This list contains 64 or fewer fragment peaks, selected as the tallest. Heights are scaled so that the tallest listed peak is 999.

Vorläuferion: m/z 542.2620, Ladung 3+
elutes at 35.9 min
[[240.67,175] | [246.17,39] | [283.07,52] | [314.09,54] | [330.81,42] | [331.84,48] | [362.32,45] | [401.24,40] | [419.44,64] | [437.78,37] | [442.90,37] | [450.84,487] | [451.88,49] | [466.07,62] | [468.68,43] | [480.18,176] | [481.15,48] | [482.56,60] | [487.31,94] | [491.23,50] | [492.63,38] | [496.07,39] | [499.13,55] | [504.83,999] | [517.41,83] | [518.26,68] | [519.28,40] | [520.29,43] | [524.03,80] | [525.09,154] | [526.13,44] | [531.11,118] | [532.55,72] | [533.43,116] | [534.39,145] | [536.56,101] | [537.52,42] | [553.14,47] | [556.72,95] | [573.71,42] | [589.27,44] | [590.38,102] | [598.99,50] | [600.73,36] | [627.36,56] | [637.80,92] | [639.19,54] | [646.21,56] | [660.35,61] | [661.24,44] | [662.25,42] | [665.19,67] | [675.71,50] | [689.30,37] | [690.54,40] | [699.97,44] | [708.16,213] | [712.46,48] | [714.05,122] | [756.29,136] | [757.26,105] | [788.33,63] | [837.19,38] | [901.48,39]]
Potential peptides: {"IPSFDEVNQDPHAR": "99%"}
PTMs: none
Explained intensity: 36%
Bond coverage: 7 of 13
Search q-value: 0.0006
Ions assigned: y13(3+) (504.83), y12(2+) (708.16), y4 (480.18), y4(2+) (240.67), y13(2+) (756.29), y9(2+) (533.43), parent-H2O(3+) (536.56), b7 (788.33), y4 iso1 (481.15), y2 (246.17), b6 (689.30)

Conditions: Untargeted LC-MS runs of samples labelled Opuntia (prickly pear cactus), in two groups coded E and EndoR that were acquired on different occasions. Proteins were proteolysed with trypsin. Precursor fragmentation: CID. The fragment scans are low resolution (about ±0.5 m/z).